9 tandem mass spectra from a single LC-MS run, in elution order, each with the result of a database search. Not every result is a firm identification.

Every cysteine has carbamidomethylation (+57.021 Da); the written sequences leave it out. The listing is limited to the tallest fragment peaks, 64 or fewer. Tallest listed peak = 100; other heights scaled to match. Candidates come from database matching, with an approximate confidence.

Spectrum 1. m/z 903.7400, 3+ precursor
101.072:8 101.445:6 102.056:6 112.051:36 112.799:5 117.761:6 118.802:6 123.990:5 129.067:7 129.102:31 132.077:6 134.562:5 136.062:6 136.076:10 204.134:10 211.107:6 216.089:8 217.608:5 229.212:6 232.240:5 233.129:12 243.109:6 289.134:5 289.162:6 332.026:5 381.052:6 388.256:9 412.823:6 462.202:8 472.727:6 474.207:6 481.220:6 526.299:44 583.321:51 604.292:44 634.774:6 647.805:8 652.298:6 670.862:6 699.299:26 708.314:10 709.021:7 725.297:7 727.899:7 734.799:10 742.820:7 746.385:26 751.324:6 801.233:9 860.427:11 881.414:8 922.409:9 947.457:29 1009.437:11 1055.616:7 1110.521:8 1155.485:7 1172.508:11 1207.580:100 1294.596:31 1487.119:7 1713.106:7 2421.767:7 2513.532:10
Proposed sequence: QSHQGQQQSYNQSPYSNYGPPQGK as its M+1 isotope
Probability correct: 0.90
Protein's organism: Homo sapiens
Peak assignments:
1207.58 y11
583.32 y6
604.29 y11(2+)
526.30 y5
1294.60 y12
129.10 y1-H2O
947.46 y9
746.39 y7
699.30 b12-NH3(2+)
1009.44 b9
860.43 y8
1172.51 b10
204.13 y2
136.08 immonium Y
922.41 b8
1110.52 y10
101.07 a1
647.81 y12(2+)
742.82 b13-NH3(2+)
1155.49 b10-NH3
481.22 b4
751.32 b13(2+)
243.11 int NQ
634.77 b11-H2O(2+)

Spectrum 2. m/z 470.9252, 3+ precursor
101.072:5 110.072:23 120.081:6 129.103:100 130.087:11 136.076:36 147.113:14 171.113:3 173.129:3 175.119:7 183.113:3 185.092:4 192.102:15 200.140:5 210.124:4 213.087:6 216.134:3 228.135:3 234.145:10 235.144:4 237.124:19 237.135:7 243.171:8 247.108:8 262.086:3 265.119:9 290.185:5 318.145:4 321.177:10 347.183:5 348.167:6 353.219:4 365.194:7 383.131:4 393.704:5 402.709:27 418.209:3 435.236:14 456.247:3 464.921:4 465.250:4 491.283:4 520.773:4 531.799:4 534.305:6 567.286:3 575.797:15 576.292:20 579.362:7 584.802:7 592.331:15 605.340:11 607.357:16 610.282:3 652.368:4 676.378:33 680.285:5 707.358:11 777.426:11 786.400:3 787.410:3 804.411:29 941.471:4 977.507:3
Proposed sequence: LKQ[Deamidated]VHPDTGISSK
Probability correct: 0.99
Peak assignments:
129.10 y1-H2O
804.41 y8
402.71 y8(2+)
110.07 immonium H
576.29 y11-H2O(2+)
607.36 b5
592.33 y6
147.11 y1
130.09 y1-NH3
707.36 y7
234.15 y2
321.18 y3
579.36 a5
393.70 y8-H2O(2+)
520.77 y10(2+)
941.47 y9
491.28 y5
353.22 b3-H2O
465.25 parent-NH3(3+)
464.92 parent-H2O(3+)
216.13 y2-H2O
977.51 b9
786.40 y8-H2O

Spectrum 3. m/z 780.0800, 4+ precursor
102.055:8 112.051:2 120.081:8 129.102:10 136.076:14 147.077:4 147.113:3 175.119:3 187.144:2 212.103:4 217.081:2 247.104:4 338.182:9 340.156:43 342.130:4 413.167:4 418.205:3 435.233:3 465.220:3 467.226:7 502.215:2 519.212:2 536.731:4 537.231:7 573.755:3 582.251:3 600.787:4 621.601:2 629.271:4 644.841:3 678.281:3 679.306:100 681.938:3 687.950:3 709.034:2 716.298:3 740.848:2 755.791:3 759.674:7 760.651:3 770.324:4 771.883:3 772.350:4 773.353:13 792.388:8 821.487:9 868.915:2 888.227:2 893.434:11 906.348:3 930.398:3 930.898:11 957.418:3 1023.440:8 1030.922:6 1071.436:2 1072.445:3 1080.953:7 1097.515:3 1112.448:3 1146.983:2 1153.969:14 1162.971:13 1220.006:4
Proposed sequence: PNKDTSENADGQSDEN[Deamidated]KDDYTIPDEYR
Probability correct: 0.75
Lower-ranked matches: PNKDTSENADGQSDENKDDYTIPDEYR as its M+1 isotope (confidence 0.20); PNKDTSENADGQ[Deamidated]SDENKDDYTIPDEYR (confidence 0.05)
Protein's organism: Homo sapiens
Peak assignments for the first candidate:
679.31 y5
340.16 y5(2+)
136.08 immonium Y
930.90 y15(2+)
893.43 y7
338.18 y2
792.39 y6
102.06 immonium E
1023.44 y17(2+)
1080.95 y18(2+)
467.23 y3
342.13 int PDE
536.73 b10(2+)
1220.01 b22(2+)
772.35 b7
212.10 b2
629.27 b12(2+)
175.12 y1
957.42 b9
1112.45 b11-NH3
687.95 b19(3+)
582.25 y4
1072.45 b10
217.08 int DT

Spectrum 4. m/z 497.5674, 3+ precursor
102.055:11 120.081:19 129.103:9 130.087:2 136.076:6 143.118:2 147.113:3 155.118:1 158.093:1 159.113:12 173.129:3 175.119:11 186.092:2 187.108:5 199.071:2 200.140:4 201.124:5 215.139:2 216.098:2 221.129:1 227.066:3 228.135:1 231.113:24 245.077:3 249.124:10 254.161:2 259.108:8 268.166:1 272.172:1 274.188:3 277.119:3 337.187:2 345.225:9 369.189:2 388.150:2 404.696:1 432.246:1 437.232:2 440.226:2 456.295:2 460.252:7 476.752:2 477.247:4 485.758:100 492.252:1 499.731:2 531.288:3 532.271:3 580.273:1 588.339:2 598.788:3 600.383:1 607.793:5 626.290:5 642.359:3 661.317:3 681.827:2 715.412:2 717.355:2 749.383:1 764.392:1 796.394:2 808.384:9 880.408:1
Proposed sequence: EFEDPRDAADAVR
Probability correct: 0.99
Protein's organism: Homo sapiens
Peak assignments:
485.76 y9(2+)
120.08 immonium F
175.12 y1
102.06 a1
249.12 a2
345.23 y3
259.11 b2-H2O
460.25 y4
626.29 int PRDAAD
607.79 y11(2+)
477.25 y9-NH3(2+)
245.08 int ED
277.12 b2
598.79 y11-H2O(2+)
531.29 y5
227.07 int ED-H2O
274.19 y2
388.15 b3-H2O
440.23 int PRDA
369.19 int DPR
717.36 y7
476.75 y9-H2O(2+)
254.16 int PR
437.23 y8(2+)
158.09 y1-NH3

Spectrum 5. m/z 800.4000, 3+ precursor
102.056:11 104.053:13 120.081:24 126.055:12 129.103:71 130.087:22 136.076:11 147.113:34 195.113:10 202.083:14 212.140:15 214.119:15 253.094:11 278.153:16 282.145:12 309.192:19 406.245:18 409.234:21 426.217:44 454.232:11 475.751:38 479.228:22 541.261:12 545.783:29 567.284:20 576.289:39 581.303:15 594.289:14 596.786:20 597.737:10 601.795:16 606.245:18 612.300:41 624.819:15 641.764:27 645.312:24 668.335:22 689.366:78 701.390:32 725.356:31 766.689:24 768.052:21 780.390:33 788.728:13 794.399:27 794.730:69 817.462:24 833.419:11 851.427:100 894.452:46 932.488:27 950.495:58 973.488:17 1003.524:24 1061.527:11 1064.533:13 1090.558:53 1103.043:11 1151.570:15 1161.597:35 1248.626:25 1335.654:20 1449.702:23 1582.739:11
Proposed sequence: PPSTASAPAAVNSSASADKPLSNMK
Probability correct: 0.99
Protein's organism: Homo sapiens
Peak assignments:
851.43 b10
689.37 y6
129.10 y1-H2O
794.73 parent-NH3(3+)
950.50 b11
1090.56 y10
894.45 y18(2+)
612.30 b7
1161.60 y11
147.11 y1
780.39 b9
725.36 y14(2+)
545.78 y10(2+)
794.40 parent-H2O(3+)
932.49 y8
1248.63 y12
817.46 y7
1003.52 y9
1449.70 y14
130.09 y1-NH3
479.23 y4
668.34 y13(2+)
768.05 y24(3+)
409.23 y7(2+)
1335.65 y13
973.49 y20(2+)
278.15 y2
581.30 y11(2+)
624.82 y12(2+)
1151.57 b13
214.12 int VN
594.29 b7-H2O
202.08 int NS
104.05 immonium M
1064.53 b12
282.15 b3
541.26 b6
833.42 b10-H2O
1061.53 b23(2+)
454.23 b5
1103.04 y23(2+)
1582.74 b18
195.11 b2

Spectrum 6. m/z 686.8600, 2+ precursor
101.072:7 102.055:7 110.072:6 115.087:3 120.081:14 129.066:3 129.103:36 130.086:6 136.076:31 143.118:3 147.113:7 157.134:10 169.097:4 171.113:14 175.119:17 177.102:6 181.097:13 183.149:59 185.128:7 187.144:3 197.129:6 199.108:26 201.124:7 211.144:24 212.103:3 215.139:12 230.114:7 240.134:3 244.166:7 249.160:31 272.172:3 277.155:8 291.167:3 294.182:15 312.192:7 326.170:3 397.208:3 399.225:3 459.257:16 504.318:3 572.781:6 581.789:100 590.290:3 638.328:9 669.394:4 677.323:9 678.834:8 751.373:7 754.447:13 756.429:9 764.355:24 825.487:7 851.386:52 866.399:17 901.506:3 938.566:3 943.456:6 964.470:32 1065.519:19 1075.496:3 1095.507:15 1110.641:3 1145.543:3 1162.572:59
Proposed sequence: PLPTISSSAENTR
Probability correct: 0.99
Protein's organism: Homo sapiens
Peak assignments:
581.79 y11(2+)
183.15 a2
1162.57 y11
851.39 y8
964.47 y9
199.11 int PT
211.14 b2
764.36 y7
1065.52 y10
175.12 y1
294.18 int LPT-H2O
171.11 int PT-CO
181.10 int PT-H2O
215.14 int TI
677.32 y6
638.33 y12(2+)
312.19 int LPT
102.06 immonium E
201.12 int IS
572.78 y11-H2O(2+)
197.13 int TI-H2O
590.29 y5
187.14 int TI-CO
504.32 b5-H2O
399.23 int PTIS
1145.54 y11-NH3

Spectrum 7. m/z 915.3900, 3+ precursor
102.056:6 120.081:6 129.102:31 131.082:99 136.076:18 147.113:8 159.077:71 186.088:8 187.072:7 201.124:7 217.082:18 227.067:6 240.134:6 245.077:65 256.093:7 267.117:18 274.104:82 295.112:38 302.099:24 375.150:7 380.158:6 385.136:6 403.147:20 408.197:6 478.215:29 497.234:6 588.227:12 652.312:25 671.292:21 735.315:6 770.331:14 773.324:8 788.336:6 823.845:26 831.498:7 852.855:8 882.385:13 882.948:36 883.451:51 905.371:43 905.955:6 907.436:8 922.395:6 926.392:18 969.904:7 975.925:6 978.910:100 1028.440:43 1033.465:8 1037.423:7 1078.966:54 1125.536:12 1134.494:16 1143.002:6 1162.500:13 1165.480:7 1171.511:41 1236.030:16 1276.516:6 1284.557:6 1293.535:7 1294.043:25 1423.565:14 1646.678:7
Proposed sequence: SADEGQTVFYTCTNCKFQEKEDS
Probability correct: 0.99
Protein's organism: Homo sapiens
Peak assignments:
978.91 y15(2+)
131.08 a2
274.10 b3
159.08 b2
245.08 int DE
1078.97 y17(2+)
1028.44 y16(2+)
905.37 y14(2+)
1171.51 y19(2+)
478.22 y4
823.85 y13(2+)
302.10 int DEG
403.15 b4
136.08 immonium Y
217.08 int DE-CO
1236.03 y20(2+)
1134.49 y18-NH3(2+)
770.33 b8-H2O
1162.50 y19-H2O(2+)
882.39 y7
588.23 b6
186.09 int GQ
773.32 y12(2+)
201.12 int TV
1293.54 y21(2+)
1646.68 y13
187.07 int AD
375.15 a4
969.90 y15-H2O(2+)
256.09 b3-H2O
385.14 b4-H2O
1284.56 y10
227.07 int DE-H2O
102.06 immonium E
735.32 y6
788.34 b8
1143.00 y18(2+)
120.08 immonium F
497.23 y8-NH3(2+)

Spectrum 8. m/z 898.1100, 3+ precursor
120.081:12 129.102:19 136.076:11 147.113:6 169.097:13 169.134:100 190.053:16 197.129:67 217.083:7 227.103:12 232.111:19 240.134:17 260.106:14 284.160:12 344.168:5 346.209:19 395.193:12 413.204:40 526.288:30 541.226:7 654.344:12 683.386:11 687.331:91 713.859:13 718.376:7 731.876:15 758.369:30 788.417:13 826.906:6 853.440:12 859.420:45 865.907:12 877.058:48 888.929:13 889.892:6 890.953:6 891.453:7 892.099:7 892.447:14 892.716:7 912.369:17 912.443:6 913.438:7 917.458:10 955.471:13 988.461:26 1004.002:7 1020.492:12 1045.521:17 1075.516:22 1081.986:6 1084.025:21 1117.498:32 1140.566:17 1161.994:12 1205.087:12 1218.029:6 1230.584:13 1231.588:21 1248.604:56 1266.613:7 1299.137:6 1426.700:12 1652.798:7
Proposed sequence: PVSEIQEEKPEPVLEETAPEDAQK
Probability correct: 0.99
Protein's organism: Homo sapiens
Peak assignments:
169.13 a2
687.33 y6
197.13 b2
1248.60 y22(2+)
859.42 y8
413.20 b4
1117.50 y10
526.29 b5
758.37 y7
988.46 y9
1075.52 y19-NH3(2+)
1084.03 y19(2+)
129.10 y1-H2O
346.21 y3
1140.57 y20(2+)
731.88 b13(2+)
713.86 y13(2+)
1230.58 y11
788.42 b14(2+)
169.10 int AP
955.47 y17(2+)
654.34 b6
1426.70 y13
395.19 b4-H2O
284.16 b3
1205.09 y21(2+)
227.10 int PE
917.46 b16(2+)
217.08 int SE
891.45 y16(2+) isotope
1652.80 y15
892.10 parent-H2O(3+)
1266.61 b11
541.23 int PEDAQ
826.91 y15(2+)
147.11 y1
890.95 y16(2+)
344.17 y6(2+)

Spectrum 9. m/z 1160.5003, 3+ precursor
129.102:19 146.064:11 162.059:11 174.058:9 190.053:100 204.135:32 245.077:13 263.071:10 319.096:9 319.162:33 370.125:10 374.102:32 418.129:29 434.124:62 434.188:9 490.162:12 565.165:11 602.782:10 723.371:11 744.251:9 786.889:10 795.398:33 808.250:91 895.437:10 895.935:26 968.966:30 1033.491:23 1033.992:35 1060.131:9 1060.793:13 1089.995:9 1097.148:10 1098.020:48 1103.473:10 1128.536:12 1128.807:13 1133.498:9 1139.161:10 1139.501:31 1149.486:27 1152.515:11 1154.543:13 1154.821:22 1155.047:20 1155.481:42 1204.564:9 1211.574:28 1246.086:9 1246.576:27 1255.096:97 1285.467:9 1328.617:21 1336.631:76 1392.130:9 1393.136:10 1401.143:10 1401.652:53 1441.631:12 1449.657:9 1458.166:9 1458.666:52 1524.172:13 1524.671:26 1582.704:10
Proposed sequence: [Acetyl]-M[Oxidation]EDMNEYSNIEEFAEGSKINASKNQQDDGK
Probability correct: 0.95
Protein's organism: Homo sapiens
Peak assignments:
190.05 b1
1255.10 y23(2+)
808.25 b6
1336.63 y24(2+)
434.12 b3
1098.02 y20(2+)
1033.99 y19(2+) isotope
319.16 y3
795.40 y15(2+)
204.14 y2
1139.50 parent-CH4SO(3+) isotope
968.97 y18(2+)
1211.57 y22(2+)
1246.58 y23-NH3(2+)
1033.49 y19(2+)
1154.82 parent-NH3(3+)
129.10 y1-H2O
245.08 int ED
490.16 int EDMN
565.17 b4
723.37 y13(2+)
162.06 a1
1401.14 y25(2+)
1139.16 parent-CH4SO(3+)
370.13 b3-CH4SO
602.78 y11(2+)
786.89 y15-NH3(2+)
895.44 y17(2+)
744.25 b6-CH4SO
434.19 y4
1392.13 y25-H2O(2+)
1246.09 y23-H2O(2+)
1449.66 y26-NH3(2+)
1204.56 y11
1458.17 y26(2+)
1285.47 b10
319.10 b2

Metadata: The material is from Homo sapiens. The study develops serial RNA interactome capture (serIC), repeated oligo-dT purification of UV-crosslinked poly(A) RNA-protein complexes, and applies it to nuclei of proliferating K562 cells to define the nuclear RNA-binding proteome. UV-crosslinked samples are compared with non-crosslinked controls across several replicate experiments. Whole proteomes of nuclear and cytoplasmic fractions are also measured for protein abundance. Sample conditions: strain: K562; material: nuclear fraction; extract: total protein; method: nanoLC-MS/MS Q Exactive Plus, data-dependent. Ion dissociation was performed by HCD.